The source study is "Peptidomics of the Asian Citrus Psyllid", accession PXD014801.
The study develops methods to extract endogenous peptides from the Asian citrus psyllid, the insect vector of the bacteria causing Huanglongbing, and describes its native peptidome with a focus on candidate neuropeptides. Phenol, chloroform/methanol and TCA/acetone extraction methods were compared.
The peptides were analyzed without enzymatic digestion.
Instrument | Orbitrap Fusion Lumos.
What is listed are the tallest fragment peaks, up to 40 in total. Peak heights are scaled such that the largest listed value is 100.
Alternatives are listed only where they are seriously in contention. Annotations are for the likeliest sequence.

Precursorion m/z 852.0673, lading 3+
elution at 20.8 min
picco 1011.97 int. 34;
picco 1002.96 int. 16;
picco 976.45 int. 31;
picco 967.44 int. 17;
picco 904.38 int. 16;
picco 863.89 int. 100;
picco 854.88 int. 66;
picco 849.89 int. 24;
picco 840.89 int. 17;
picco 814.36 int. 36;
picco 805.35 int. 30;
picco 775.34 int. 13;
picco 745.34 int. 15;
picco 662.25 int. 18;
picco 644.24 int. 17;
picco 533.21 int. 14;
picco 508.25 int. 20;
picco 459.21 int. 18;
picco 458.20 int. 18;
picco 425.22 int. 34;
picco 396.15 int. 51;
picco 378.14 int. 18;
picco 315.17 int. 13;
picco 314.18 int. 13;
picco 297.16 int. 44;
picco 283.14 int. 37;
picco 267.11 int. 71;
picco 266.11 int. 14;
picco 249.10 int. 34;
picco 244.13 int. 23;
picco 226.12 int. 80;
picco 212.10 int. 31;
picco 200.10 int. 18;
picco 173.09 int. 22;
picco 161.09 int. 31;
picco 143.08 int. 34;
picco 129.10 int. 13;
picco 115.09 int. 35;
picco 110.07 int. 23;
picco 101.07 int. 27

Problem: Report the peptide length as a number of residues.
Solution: 23 residues long.

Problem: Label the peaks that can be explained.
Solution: y2 +AA at 161.09, b2 +EH at 267.11, b3 +E at 396.15, b4 +H at 533.21, b5 +E at 662.25, b6 +L at 775.34, b7 +E at 904.38, b13^2 at 814.36, b14^2 +V at 863.89, b16^2 +PQ at 976.45, b17^2 +A at 1011.97, y2-H2O at 143.08, b2-H2O at 249.10, b3-H2O at 378.14, b5-H2O at 644.24, b13-H2O^2 at 805.35, b14-H2O^2 at 854.88, b16-H2O^2 at 967.44, b17-H2O^2 at 1002.96, int TA at 173.09, int QA at 200.10, int PQ at 226.12, int TAA at 244.13, int PQA at 297.16, int TAAA at 315.17, int PQAQ at 425.22, imm(Q) at 101.07, imm(H) at 110.07

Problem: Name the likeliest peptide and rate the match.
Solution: EHEHELEEKEHAEVPQAQTAAAA (0.99)